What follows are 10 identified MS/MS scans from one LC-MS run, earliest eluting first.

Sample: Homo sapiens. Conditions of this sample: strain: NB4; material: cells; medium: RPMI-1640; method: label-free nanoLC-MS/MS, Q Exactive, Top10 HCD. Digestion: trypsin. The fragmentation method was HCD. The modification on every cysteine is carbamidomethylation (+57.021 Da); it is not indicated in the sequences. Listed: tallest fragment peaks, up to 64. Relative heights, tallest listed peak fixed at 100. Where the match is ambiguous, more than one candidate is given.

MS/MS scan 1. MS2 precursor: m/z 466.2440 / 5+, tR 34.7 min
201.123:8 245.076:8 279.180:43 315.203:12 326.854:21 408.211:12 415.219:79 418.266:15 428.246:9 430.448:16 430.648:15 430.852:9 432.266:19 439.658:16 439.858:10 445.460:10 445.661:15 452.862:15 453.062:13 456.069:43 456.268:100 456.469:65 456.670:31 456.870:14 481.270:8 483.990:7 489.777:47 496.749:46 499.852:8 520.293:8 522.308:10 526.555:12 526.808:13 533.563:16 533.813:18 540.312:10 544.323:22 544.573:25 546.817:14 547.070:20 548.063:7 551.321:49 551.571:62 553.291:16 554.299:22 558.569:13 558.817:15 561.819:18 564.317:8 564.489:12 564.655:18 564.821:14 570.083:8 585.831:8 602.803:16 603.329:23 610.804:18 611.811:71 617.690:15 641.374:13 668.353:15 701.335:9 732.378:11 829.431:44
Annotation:
603.329 → y4
732.378 → y5 +E
829.431 → y6 +P
415.219 → y6^2
496.749 → y7^2 +Y
553.291 → y8^2 +L
610.804 → y9^2 +D
432.266 → b7^2
489.777 → b8^2 +D
326.854 → b8^3
554.299 → b9^2 +E
611.811 → b10^2 +D
408.211 → b10^3
668.353 → b11^2 +L
481.270 → b8-NH3^2
602.803 → b10-H2O^2
What it could be:
#1 RPRKEPVDEDLYPEHYRK 0.90
Elemental formula: C103H159N31O31
Mass error: +0.8 ppm
Bonds covered: 8 of 17
Precursor neutral mass: 2326.184 Da
Stretches of unproven order: R1-V7, H15-K18

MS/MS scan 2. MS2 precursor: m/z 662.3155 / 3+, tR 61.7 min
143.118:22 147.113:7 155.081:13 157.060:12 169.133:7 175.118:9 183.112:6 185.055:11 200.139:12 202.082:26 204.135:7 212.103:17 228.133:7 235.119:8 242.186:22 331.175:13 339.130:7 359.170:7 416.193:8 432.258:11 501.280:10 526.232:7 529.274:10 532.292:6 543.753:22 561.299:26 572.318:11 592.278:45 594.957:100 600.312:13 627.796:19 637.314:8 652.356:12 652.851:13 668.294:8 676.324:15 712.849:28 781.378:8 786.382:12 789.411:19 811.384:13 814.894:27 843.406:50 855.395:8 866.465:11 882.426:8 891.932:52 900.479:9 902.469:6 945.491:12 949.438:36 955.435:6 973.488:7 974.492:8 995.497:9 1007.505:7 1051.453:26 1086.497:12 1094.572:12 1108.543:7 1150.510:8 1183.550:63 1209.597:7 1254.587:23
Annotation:
175.118 → y1 +R
432.258 → y4 +GTV
561.299 → y5 +E
676.324 → y6 +D
789.411 → y7 +L
949.438 → y8 +C
1086.497 → y9 +H
543.753 → y9^2
1183.550 → y10 +P
592.278 → y10^2
1254.587 → y11 +A
627.796 → y11^2
712.849 → y13^2 +GI
786.382 → y14^2 +F
814.894 → y15^2 +G
843.406 → y16^2 +G
891.932 → y17^2 +P
594.957 → y17^3
202.082 → b2 +SN
185.055 → b2-NH3
339.130 → b4-NH3
155.081 → internal PG
212.103 → internal NP
235.119 → internal PH
359.170 → internal PGGF
416.193 → internal PGGFG
529.274 → internal PGGFGI
What it could be:
#1 SNPGGFGIAPHCLDEGTVR as its M+1 isotope 0.90
Elemental formula: C84H130N26O28S
Bonds covered: 14 of 18
Precursor neutral mass: 1983.925 Da (M+1 peak)
Stretches of unproven order: S1-N2, G7-I8, G16-V18

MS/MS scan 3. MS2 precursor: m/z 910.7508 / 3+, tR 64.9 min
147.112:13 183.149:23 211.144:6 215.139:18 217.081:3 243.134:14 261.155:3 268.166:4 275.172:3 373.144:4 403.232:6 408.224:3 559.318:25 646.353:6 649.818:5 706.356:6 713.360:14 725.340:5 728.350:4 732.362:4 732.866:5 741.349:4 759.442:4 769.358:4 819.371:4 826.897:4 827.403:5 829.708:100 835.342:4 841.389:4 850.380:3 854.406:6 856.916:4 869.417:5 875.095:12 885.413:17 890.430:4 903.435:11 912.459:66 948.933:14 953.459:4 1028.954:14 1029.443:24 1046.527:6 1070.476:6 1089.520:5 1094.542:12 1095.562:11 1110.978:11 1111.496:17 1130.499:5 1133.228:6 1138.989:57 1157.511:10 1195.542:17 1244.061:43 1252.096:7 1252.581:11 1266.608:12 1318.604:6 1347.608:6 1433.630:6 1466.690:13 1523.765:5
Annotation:
147.112 → y1 +K
261.155 → y2 +N
408.224 → y3 +F
725.340 → y6 +STE
826.897 → y14^2
948.933 → y16^2 +ED
1028.954 → y17^2 +C
1138.989 → y19^2 +GY
1195.542 → y20^2 +L
1244.061 → y21^2 +P
829.708 → y21^3
243.134 → b2 +IE
215.139 → a2
268.166 → internal PLG
827.403 → y14^2 iso1
What it could be:
#1 IEPLGYCEDAESNRQLESTEFNK as its M+1 isotope 0.90
Elemental formula: C115H177N31O44S
Bonds covered: 10 of 22
Precursor neutral mass: 2729.231 Da (M+1 peak)
Stretches of unproven order: I1-E2, G5-Y6, E8-D9, A10-E17, S18-E20

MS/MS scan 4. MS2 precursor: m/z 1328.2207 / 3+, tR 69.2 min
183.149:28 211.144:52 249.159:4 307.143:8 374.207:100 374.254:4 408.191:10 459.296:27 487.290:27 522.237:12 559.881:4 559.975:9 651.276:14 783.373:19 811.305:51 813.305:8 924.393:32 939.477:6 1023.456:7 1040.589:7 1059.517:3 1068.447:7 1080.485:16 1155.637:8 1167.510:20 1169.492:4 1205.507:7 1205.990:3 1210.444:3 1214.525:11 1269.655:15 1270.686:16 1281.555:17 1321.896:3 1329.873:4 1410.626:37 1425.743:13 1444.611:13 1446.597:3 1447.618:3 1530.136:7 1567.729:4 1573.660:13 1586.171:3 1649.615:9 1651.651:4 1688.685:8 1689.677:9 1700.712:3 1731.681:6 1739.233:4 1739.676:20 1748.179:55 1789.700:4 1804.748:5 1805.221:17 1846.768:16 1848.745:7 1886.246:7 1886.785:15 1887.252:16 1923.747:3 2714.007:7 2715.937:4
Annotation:
307.143 → y2 +CK
408.191 → y3 +T
522.237 → y4 +N
651.276 → y5 +E
811.305 → y6 +C
924.393 → y7 +I
1023.456 → y8 +V
1080.485 → y9 +G
1167.510 → y10 +S
1281.555 → y11 +N
1444.611 → y12 +Y
1573.660 → y13 +E
1688.685 → y14 +D
1846.768 → y16 +GT
1748.179 → y30^2
1886.246 → y32^2 +YI
211.144 → b2 +PL
374.207 → b3 +Y
487.290 → b4 +I
1040.589 → b9
1269.655 → b11 +ND
1425.743 → b13 +GV
1068.447 → b18^2
1586.171 → b28^2
1739.676 → y30-NH3^2
183.149 → a2
459.296 → a4
1689.677 → y14 iso1
What it could be:
#1 PLYIPSNRVNDGVCDCCDGTDEYNSGVICENTCK as its M+1 isotope 0.90
Elemental formula: C160H249N47O62S5
Bonds covered: 20 of 33
Precursor neutral mass: 3981.640 Da (M+1 peak)
Stretches of unproven order: P1-L2, P5-V9, N10-D11, G12-V13, C14-D18, G19-T20, C33-K34

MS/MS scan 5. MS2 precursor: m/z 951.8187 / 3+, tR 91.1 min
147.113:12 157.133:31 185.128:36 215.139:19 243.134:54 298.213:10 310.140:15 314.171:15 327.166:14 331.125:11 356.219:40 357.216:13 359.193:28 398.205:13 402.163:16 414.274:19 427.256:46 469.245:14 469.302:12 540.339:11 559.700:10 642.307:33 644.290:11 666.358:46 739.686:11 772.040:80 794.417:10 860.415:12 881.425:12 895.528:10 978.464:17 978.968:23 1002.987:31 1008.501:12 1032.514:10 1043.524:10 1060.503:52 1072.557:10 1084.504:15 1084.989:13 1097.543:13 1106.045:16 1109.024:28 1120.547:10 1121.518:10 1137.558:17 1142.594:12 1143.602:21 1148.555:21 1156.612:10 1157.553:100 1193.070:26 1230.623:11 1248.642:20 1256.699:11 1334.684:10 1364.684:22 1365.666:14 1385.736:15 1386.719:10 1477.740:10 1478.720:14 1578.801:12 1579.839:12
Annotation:
147.113 → y1 +K
359.193 → y3 +PD
642.307 → y6 +PGE
860.415 → y8 +AF
881.425 → y16^2
1002.987 → y19^2 +GSV
1060.503 → y20^2 +N(deam)
1109.024 → y21^2 +P
1157.553 → y22^2 +P
1193.070 → y23^2 +A
243.134 → b2 +IE
356.219 → b3 +I
469.302 → b4 +L
540.339 → b5 +A
1148.555 → y22-H2O^2
215.139 → a2
298.213 → internal ILA
310.140 → internal PPN(deam)
427.256 → internal EILA
What it could be:
#1 IEILAPPN(deam)GSVPGDRITFDAFPGEPDK 0.90
Elemental formula: C129H197N31O42
Mass error: +3.9 ppm
Bonds covered: 12 of 26
Precursor neutral mass: 2852.434 Da
Stretches of unproven order: I1-E2, G9-V11, P12-D19, A20-F21, P22-E24, P25-D26

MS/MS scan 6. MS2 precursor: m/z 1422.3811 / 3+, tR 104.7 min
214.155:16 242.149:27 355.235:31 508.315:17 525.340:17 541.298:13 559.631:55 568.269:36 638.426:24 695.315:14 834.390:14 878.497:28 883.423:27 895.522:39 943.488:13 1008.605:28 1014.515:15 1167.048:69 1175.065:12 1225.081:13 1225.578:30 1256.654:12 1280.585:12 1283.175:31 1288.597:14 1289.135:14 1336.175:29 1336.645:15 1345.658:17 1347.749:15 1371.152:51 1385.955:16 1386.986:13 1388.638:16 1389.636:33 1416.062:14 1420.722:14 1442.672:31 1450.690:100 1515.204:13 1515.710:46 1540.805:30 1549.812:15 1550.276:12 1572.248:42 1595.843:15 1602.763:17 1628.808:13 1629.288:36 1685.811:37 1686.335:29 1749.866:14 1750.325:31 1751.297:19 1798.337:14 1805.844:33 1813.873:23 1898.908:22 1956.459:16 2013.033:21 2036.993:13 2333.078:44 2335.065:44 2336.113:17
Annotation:
568.269 → y4
1225.578 → y9
1388.638 → y10 +Y
1602.763 → y12 +TI
883.423 → y13^2 +Y
2333.078 → y19
1167.048 → y19^2
1288.597 → y21^2 +QD
1450.690 → y24^2 +PNI
1515.204 → y25^2 +E
1572.248 → y26^2 +N
1813.873 → y30^2
1898.908 → y32^2 +GI
242.149 → b2 +QI
355.235 → b3 +L
525.340 → b5 +LG
638.426 → b6 +I
895.522 → b8 +QE
1008.605 → b9 +L
1336.645 → y22-NH3^2
508.315 → b5-NH3
878.497 → b8-NH3
1347.749 → b12-NH3
214.155 → a2
1416.062 → p-H2O^3
1389.636 → y10 iso1
1515.710 → y25^2 iso1
What it could be:
#1 QILLGIQELLNEPNIQDPAQAEAYTIYCQNRVEYEK as its M+1 isotope 0.85
#2 QILLGIQELLN(deam)EPNIQDPAQAEAYTIYCQNRVEYEK 0.05
A deamidated peptide is hard to tell from a heavier isotope of the unmodified one.
Elemental formula: C188H295N49O62S
Bonds covered: 17 of 35
Precursor neutral mass: 4264.121 Da (M+1 peak)
Stretches of unproven order: Q1-I2, Q7-E8, P13-I15, Q16-D17, P18-A23, T25-I26, C28-V32, E33-K36

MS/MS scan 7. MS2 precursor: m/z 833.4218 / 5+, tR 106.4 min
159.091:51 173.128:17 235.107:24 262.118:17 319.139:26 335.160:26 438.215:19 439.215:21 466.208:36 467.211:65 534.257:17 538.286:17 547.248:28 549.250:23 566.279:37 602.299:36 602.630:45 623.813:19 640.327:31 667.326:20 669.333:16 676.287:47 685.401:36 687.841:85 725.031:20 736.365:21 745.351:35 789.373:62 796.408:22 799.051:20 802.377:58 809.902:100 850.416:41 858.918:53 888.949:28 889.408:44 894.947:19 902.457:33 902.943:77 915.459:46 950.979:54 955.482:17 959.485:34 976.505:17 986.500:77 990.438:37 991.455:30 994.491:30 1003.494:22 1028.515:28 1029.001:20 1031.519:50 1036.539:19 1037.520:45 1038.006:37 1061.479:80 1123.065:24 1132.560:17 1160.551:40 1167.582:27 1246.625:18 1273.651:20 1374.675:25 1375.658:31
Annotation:
990.438 → y9
1061.479 → y10 +A
1160.551 → y11 +V
802.377 → y15^2
858.918 → y16^2 +L
915.459 → y17^2 +L
950.979 → y18^2 +A
986.500 → y19^2 +A
1123.065 → y22^2 +SSV
850.416 → b8
1246.625 → b12
623.813 → b12^2
1374.675 → b13 +Q
687.841 → b13^2
736.365 → b14^2 +P
809.902 → b15^2 +F
902.943 → b16^2 +W
602.299 → b16^3
959.485 → b17^2 +I
994.491 → b18-NH3^2
1037.520 → b19-H2O^2
1038.006 → b19-NH3^2
159.091 → imm. W
602.630 → b16^3 iso1
What it could be:
#1 EAHGLRGEPGLEQPFWISSVAALLNTDLVATGSHSSCVR as its M+1 isotope 0.90
Elemental formula: C181H285N53O58S
Bonds covered: 15 of 38
Precursor neutral mass: 4162.073 Da (M+1 peak)
Stretches of unproven order: E1-E8, P9-E12, S18-V20, N25-L28, T31-R39

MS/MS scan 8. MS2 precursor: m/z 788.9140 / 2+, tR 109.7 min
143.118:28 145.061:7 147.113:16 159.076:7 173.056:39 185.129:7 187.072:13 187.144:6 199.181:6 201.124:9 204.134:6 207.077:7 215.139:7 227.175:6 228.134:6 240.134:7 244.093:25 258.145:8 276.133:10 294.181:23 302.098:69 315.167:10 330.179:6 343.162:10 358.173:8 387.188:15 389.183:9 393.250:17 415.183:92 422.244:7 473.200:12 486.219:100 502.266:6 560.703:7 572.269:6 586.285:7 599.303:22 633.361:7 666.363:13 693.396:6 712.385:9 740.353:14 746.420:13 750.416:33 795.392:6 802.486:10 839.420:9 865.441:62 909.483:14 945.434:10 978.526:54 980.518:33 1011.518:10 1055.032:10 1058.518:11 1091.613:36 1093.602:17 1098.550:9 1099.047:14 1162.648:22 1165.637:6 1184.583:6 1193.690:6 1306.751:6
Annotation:
147.113 → y1 +K
294.181 → y2 +F
393.250 → y3 +V
693.396 → y6 +SNV
750.416 → y7 +G
865.441 → y8 +D
978.526 → y9 +L
1091.613 → y10 +L
1162.648 → y11 +A
173.056 → b1 +(carb)-E
302.098 → b2 +E
415.183 → b3 +L
486.219 → b4 +A
599.303 → b5 +L
712.385 → b6 +L
1184.583 → b11
145.061 → a1
387.188 → a3
185.129 → internal LA
199.181 → internal LL-CO
227.175 → internal LL
358.173 → internal GSNV
What it could be:
#1 (carb)-EELALLDGSNVVFK 0.99
Elemental formula: C70H113N17O24
Mass error: -0.6 ppm
Bonds covered: 11 of 13
Precursor neutral mass: 1575.813 Da
Stretches of unproven order: S9-V11

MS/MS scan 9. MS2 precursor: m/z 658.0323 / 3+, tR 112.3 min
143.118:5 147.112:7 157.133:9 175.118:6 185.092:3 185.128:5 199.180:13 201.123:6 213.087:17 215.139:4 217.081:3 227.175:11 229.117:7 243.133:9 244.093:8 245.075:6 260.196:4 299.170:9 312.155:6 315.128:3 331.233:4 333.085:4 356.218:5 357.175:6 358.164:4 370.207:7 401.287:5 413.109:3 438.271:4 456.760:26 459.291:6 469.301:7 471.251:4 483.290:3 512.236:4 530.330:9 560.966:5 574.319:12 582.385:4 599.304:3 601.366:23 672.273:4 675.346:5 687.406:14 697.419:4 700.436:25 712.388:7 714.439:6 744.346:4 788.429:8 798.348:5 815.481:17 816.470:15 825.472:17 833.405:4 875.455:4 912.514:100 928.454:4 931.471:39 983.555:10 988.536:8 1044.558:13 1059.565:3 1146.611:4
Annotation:
175.118 → y1 +R
401.287 → y3 +LI
530.330 → y4 +E
601.366 → y5 +A
700.436 → y6 +V
912.514 → y8 +PD
456.760 → y8^2
983.555 → y9 +A
1146.611 → y10 +Y
227.175 → b2 +LL
469.301 → b4 +LE
582.385 → b5 +L
697.419 → b6 +D
825.472 → b7 +Q
988.536 → b8 +Y
1059.565 → b9 +A
199.180 → a2
185.092 → internal PD-CO
201.123 → internal LD-CO
213.087 → internal PD
215.139 → internal LE-CO
229.117 → internal LD
243.133 → internal LE
244.093 → internal DQ
312.155 → internal PDV
356.218 → internal LLE
357.175 → internal LDQ
512.236 → internal PDVAE
What it could be:
#1 LLLELDQYAPDVAELIR as its M+1 isotope 0.90
Elemental formula: C90H147N21O28
Bonds covered: 12 of 16
Precursor neutral mass: 1971.075 Da (M+1 peak)
Stretches of unproven order: L3-E4, P10-D11

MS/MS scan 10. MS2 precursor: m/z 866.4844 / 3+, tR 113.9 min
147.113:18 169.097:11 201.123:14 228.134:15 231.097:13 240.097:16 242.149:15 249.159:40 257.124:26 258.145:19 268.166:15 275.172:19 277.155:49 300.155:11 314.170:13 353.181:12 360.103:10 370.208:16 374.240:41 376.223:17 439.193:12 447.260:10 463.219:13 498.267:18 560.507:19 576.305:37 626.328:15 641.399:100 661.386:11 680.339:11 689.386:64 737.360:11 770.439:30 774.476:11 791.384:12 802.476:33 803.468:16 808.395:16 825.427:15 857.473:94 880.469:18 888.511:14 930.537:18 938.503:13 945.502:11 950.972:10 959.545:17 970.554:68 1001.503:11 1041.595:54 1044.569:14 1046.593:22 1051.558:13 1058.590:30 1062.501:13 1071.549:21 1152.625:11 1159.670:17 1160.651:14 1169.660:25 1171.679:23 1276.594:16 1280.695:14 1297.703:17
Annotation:
147.113 → y1 +K
275.172 → y2 +Q
374.240 → y3 +V
641.399 → y6 +PAV
770.439 → y7 +E
857.473 → y8 +S
970.554 → y9 +L
1041.595 → y10 +A
1169.660 → y11 +Q
1297.703 → y12 +Q
1160.651 → y21^2
277.155 → b2 +IY
376.223 → b3 +V
447.260 → b4 +A
576.305 → b5 +E
689.386 → b6 +L
802.476 → b7 +I
930.537 → b8 +Q
1058.590 → b9 +Q
1171.679 → b10 +L
258.145 → y2-NH3
1152.625 → y11-NH3
1280.695 → y12-NH3
249.159 → a2
774.476 → a7
169.097 → internal PA
201.123 → internal LS
228.134 → internal VQ
242.149 → internal IQ
257.124 → internal QQ
268.166 → internal PAV
300.155 → internal VAE
314.170 → internal AEL
370.208 → internal IQQ
463.219 → internal YVAE
498.267 → internal QQLQ
What it could be:
#1 IYVAELIQQLQQQALSEPAVVQK as its M+1 isotope 0.90
Elemental formula: C117H194N30O36
Bonds covered: 19 of 22
Precursor neutral mass: 2596.431 Da (M+1 peak)
Stretches of unproven order: I1-Y2, P18-V20